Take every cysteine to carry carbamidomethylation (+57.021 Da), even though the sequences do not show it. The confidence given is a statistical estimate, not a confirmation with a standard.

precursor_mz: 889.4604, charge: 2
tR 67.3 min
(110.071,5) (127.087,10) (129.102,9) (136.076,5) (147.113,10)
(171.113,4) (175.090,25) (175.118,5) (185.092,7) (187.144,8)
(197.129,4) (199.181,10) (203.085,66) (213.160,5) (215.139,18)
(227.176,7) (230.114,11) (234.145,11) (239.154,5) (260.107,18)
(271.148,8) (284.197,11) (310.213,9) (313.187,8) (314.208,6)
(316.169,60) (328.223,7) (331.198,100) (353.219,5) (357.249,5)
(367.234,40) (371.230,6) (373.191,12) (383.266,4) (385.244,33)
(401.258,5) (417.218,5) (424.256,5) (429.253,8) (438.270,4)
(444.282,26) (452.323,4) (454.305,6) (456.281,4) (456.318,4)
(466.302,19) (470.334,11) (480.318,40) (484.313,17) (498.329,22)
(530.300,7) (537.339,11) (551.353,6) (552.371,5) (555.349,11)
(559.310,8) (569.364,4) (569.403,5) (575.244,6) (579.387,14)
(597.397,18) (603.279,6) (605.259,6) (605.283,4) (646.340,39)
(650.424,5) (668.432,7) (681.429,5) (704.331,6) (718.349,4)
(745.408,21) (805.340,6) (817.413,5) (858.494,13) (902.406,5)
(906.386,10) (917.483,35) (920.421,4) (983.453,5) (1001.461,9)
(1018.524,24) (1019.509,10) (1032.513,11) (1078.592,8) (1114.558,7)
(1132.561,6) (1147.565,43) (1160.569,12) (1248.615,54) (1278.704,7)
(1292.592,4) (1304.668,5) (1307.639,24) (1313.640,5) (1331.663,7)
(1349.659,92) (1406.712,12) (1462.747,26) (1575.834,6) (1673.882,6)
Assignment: AMLLTTECLVSDIPSK (0.99)
Modifications: only the fixed ones
Elemental formula: C76H132N18O26S2
Error: +3.4 ppm
Bond coverage: 14 of 15
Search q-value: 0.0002
Cleavage: one end was not made by the enzyme
Order taken from the database: A1-M2
Ion assignments: 147.113 [y(1)], 234.145 [y(2)], 331.198 [y(3)], 444.282 [y(4)], 559.310 [y(5)], 646.340 [y(6)], 745.408 [y(7)], 858.494 [y(8)], 1018.524 [y(9)], 1147.565 [y(10)], 1248.615 [y(11)], 1349.659 [y(12)], 1462.747 [y(13)], 1575.834 [y(14)], 203.085 [b(2)], 316.169 [b(3)], 429.253 [b(4)], 530.300 [b(5)], 920.421 [b(8)], 129.102 [y(1)-H2O], 313.187 [y(3)-H2O], 1331.663 [y(12)-H2O], 902.406 [b(8)-H2O], 1114.558 [b(10)-H2O], 175.090 [a(2)], 401.258 [a(4)], 185.092 [internal PS], 187.144 [internal LT-CO], 197.129 [internal LT-H2O], 199.181 [internal LL-CO], 213.160 [internal LV], 215.139 [internal LT], 227.176 [internal LL], 310.213 [internal LLT-H2O], 328.223 [internal LLT], 373.191 [internal CLV]

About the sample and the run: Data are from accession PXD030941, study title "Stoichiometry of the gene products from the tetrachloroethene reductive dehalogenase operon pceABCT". Protease for the digest: trypsin. Mass spectrometer: Orbitrap Exploris 480.